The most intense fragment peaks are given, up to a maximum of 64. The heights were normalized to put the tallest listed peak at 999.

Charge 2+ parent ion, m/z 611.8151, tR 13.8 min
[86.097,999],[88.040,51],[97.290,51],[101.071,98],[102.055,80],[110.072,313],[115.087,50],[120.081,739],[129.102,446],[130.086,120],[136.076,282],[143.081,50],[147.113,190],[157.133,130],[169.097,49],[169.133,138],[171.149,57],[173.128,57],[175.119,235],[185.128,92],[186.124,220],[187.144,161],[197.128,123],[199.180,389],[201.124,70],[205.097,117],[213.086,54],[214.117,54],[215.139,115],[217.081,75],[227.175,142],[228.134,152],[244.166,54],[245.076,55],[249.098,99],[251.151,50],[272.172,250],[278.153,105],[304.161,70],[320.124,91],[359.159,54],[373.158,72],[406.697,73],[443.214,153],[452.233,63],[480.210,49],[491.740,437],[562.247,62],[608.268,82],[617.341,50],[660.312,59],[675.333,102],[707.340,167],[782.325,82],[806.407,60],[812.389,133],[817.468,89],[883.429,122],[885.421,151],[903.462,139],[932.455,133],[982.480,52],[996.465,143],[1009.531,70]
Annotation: 147.113: y1; 782.325: y6; 996.465: y8; 227.175: b2; 129.102: y1-H2O; 130.086: y1-NH3; 932.455: y8-CH4SO; 199.180: a2; 86.097: L/I immonium; 102.055: E immonium
Top hit: LITLEEEM(+15.99)TK
Probability: 90%
PTMs: oxidation on M8
Chemical formula: C52H91N11O20S
Calculated monoisotopic mass: 1221.6163 Da
Precursor mass error: -0.5 ppm
Matched intensity: 29%
Taxon: Homo sapiens
Observed mass: 1221.616 Da
Stretches of unproven order: T3-L4, E5-T9

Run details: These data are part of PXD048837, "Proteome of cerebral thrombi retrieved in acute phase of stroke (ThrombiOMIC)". The biological material was derived from Homo sapiens. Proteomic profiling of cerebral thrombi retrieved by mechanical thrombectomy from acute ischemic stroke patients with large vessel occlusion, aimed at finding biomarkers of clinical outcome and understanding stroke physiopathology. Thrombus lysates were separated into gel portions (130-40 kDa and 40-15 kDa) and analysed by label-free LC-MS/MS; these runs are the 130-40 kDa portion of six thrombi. Sample conditions: material: cerebral thrombus; clinical group: acute ischemic stroke with large vessel occlusion; treatment: mechanical thrombectomy; extract: gel portion 130-40 kDa, in-gel tryptic digest. Digestion protease: trypsin. Instrument: Q Exactive, HCD.